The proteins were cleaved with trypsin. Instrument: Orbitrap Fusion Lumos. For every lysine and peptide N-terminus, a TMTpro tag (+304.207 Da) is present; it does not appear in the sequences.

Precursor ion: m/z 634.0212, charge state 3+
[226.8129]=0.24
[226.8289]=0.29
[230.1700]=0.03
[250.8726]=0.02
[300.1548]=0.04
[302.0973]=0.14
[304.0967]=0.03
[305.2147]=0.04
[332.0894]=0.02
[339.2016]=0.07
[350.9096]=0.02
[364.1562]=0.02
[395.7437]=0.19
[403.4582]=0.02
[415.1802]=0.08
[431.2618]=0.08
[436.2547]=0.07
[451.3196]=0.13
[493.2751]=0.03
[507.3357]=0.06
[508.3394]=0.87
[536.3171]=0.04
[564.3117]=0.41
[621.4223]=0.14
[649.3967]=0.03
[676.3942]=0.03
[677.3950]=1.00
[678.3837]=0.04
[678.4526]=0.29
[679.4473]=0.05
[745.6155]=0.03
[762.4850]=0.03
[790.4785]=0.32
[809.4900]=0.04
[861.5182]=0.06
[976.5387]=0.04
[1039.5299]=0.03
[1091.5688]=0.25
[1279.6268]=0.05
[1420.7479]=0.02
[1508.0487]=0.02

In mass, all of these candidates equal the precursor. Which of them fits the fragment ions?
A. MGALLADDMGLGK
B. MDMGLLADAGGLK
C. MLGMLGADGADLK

Pick A, MGALLADDMGLGK. b and y ions matched: 15 for A, 5 for B and 2 for C.

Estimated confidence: secure
Annotated peaks: y1 +K = 451.3196; y2 +G = 508.3394; y3 +L = 621.4223; y4 +G = 678.4526; y5 +M = 809.4900; y7 +DD = 1039.5299; b1 +M = 436.2547; b2 +G = 493.2751; b3 +A = 564.3117; b4 +L = 677.3950; b5 +L = 790.4785; b6 +A = 861.5182; b7 +D = 976.5387; b8 +D = 1091.5688; b10 +MG = 1279.6268; a3 = 536.3171; a4 = 649.3967; a5 = 762.4850; internal LAD = 300.1548; internal ADD = 302.0973; internal DMG = 304.0967; internal LADD = 415.1802; whole tag = 305.2147